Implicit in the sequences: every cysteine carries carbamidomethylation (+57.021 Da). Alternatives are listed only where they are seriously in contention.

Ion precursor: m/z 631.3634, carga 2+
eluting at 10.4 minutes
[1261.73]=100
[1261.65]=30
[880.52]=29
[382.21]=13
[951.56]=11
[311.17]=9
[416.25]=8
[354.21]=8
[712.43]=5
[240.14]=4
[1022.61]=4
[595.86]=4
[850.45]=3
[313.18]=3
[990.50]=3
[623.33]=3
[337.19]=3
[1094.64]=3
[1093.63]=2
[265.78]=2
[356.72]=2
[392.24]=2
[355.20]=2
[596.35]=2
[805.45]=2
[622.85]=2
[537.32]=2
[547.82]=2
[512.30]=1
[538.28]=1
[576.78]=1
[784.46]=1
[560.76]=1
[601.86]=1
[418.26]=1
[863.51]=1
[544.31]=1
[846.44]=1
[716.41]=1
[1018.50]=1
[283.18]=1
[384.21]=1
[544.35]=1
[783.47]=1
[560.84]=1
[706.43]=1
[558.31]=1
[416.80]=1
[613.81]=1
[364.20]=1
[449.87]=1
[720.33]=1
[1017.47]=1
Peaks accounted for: 416.25 is y4; 544.35 is y5; 712.43 is y7; 356.72 is y7^2; 783.47 is y8; 392.24 is y8^2; 880.52 is y9; 951.56 is y10; 1022.61 is y11; 1093.63 is y12; 595.86 is y13^2; 240.14 is b3; 311.17 is b4; 382.21 is b5; 558.31 is b13^2; 863.51 is y9-NH3; 364.20 is b5-H2O; 283.18 is a4; 354.21 is a5; 622.85 is precursor-NH3^2; 1261.73 is precursor; 337.19 is internal APAP; 1094.64 is y12 isotope
Peptide call: APAAAPAPAKPATK - near certain
Elemental formula: C57H96N16O16
Matched intensity: 74%
Backbone bonds with an ion: 10 of 13
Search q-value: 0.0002
Protein match: Stalk-specific protein X (stpX, A0A0H3C927)
Location: 187-200
Peptide ends: one end was not made by the enzyme
Order not shown by the fragments: P8-A9, P11-T13

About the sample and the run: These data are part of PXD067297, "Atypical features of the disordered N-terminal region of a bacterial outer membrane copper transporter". Species: Caulobacter vibrioides NA1000. The sample: strain: NA1000; medium: PYE. The peptides come from proteins digested with trypsin. Spectrometer: timsTOF Pro.